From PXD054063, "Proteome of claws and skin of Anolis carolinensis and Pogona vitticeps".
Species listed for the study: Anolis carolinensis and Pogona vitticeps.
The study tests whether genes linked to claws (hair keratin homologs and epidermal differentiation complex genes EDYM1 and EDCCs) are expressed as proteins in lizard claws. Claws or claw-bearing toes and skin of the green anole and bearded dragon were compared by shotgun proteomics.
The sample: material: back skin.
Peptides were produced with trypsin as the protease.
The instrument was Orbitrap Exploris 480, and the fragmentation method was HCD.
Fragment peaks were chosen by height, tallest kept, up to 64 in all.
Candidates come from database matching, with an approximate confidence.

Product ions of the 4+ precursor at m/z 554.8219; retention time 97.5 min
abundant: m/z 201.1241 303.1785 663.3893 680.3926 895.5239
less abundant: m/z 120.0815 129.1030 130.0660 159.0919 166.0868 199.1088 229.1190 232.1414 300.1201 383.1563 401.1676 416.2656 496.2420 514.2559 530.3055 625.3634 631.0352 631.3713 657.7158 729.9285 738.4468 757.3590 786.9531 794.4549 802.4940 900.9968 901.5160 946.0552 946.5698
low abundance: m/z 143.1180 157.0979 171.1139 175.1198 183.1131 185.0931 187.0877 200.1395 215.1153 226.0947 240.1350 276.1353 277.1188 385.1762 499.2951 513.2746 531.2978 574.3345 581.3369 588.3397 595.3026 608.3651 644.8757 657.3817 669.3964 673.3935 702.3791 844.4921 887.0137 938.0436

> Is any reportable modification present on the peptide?
None.

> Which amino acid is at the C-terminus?
R, arginine.

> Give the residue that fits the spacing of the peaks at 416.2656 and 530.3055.
The gap is 114.0399, which matches asparagine (N), residue mass 114.0429.

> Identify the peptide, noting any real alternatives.
DLPTGEKLFFRVIAVNIAGR - very high, 99%

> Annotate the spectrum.
175.12 = y1 | 232.14 = y2 | 303.18 = y3 | 416.27 = y4 | 530.31 = y5 | 608.37 = y11++ | 738.45 = y13++ | 802.49 = y14++ | 895.52 = y16++ | 946.06 = y17++ | 631.04 = y17+++ | 663.39 = y18+++ | 229.12 = b2 | 702.38 = b12++ | 794.45 = b14++ | 901.00 = b16++ | 215.12 = y2-NH3 | 513.27 = y5-NH3 | 673.39 = y12-NH3++ | 729.93 = y13-NH3++ | 887.01 = y16-NH3++ | 201.12 = a2 | 143.12 = int. AV-CO | 171.11 = int. AV | 199.11 = int. PT | 120.08 = imm(F) | 631.37 = y17+++ iso1